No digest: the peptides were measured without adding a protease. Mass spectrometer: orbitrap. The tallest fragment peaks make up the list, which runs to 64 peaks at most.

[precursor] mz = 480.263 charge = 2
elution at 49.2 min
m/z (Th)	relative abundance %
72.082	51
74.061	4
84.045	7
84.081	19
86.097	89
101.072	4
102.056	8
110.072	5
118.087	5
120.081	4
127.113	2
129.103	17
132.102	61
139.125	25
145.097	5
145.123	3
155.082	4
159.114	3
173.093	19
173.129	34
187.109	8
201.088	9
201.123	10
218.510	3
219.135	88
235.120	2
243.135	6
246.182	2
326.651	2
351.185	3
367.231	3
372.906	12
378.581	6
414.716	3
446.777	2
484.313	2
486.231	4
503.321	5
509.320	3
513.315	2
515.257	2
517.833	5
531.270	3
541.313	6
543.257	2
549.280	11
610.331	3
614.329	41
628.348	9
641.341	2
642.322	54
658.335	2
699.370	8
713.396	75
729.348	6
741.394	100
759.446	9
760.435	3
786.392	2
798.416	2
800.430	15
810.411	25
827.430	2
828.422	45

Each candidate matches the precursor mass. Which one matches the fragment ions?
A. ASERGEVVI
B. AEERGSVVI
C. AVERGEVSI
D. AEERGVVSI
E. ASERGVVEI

Choose D, AEERGVVSI. Matched b and y ions stand at 4 for A, 8 for B, 6 for C, 10 for D and 4 for E.

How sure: 99%
Interpreted peaks: 72.08 V immonium, 84.05 E-H2O immonium, 86.10 L/I immonium, 102.06 E immonium, 132.10 y1, 159.11 internal VS-CO, 173.09 a2, 187.11 internal VS, 201.09 b2, 201.12 y2-H2O, 219.14 y2, 414.72 b8²⁺, 486.23 b4, 515.26 a5, 543.26 b5, 614.33 a6, 642.32 b6, 713.40 a7, 741.39 b7, 759.45 y7, 800.43 a8, 810.41 b8-H2O, 828.42 b8